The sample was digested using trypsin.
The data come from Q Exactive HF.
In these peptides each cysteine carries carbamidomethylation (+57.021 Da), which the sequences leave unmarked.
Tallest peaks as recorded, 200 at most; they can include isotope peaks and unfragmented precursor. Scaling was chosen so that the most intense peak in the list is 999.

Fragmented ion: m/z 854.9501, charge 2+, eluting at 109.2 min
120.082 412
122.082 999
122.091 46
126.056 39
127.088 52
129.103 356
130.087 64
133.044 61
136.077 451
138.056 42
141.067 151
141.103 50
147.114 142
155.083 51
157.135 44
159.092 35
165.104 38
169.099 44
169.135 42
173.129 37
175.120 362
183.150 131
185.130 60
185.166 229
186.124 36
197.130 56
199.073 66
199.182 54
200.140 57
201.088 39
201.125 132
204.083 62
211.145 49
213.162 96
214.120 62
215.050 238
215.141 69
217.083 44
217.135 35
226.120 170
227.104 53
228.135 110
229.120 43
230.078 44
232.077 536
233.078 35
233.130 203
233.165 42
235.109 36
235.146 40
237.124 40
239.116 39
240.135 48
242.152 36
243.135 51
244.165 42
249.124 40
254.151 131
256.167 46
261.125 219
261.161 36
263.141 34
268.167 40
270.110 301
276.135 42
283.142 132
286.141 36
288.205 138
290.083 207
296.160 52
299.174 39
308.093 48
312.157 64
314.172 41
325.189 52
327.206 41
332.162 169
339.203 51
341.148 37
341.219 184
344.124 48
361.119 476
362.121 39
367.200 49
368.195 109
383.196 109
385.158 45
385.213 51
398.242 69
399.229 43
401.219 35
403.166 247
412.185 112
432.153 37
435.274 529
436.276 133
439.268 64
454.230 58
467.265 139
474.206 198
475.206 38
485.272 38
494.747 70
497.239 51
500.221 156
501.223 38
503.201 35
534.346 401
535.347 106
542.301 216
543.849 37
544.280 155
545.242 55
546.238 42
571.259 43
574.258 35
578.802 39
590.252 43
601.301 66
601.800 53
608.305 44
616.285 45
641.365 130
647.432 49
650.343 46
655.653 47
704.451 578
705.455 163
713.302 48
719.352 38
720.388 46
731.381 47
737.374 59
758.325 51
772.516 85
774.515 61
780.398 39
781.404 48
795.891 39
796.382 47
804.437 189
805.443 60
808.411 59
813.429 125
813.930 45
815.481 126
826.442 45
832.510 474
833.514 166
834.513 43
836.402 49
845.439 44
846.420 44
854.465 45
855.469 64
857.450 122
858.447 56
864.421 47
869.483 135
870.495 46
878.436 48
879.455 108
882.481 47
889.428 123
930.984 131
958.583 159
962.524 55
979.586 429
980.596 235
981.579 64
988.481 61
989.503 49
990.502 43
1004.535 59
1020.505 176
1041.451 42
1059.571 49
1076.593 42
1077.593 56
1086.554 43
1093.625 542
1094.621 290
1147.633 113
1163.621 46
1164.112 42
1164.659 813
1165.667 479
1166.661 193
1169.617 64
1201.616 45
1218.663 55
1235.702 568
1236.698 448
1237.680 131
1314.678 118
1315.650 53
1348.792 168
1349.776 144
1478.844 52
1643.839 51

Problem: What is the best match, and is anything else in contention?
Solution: ACELAANFQGIVFIR
Probability: 99%

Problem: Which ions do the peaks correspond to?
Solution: 120.082 [immonium F]; 133.044 [immonium C(cam)]; 157.135 [int LA-CO]; 175.120 [y1]; 185.130 [int LA]; 185.166 [int IV-CO]; 204.083 [a2]; 213.162 [int IV]; 215.141 [int EL-CO]; 232.077 [b2]; 233.078 [b2+i]; 233.165 [int FI-CO]; 243.135 [int EL]; 256.167 [int LAA]; 261.161 [int FI]; 276.135 [int FQ]; 288.205 [y2]; 290.083 [int CE]; 296.160 [int ELA-H2O]; 299.174 [int QGI]; 314.172 [int ELA]; 361.119 [b3]; 362.121 [b3+i]; 385.158 [int CEL-H2O]; 385.213 [int ELAA]; 398.242 [int QGIV]; 403.166 [int CEL]; 435.274 [y3]; 436.276 [y3+i]; 474.206 [b4]; 475.206 [b4+i]; 534.346 [y4]; 535.347 [y4+i]; 545.242 [b5]; 616.285 [b6]; 647.432 [y5]; 704.451 [y6]; 705.455 [y6+i]; 713.302 [b7-NH3]; 815.481 [y7-NH3]; 832.510 [y7]; 833.514 [y7+i]; 834.513 [y7+2i]; 979.586 [y8]; 980.596 [y8+i]; 1076.593 [y9-NH3]; 1077.593 [y9-NH3+i]; 1093.625 [y9]; 1094.621 [y9+i]; 1147.633 [y10-NH3]; 1164.659 [y10]; 1165.667 [y10+i]; 1166.661 [y10+2i]; 1218.663 [y11-NH3]; 1235.702 [y11]; 1236.698 [y11+i]; 1348.792 [y12]

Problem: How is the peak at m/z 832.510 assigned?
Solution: mz=832.510; ion=y7; description=the last 7 residues (QGIVFIR), charge 1+

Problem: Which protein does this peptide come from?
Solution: Transketolase (A0A4D5RYF5, Ixodes scapularis), residues 461 to 475; number of other genes with the same peptide: 1.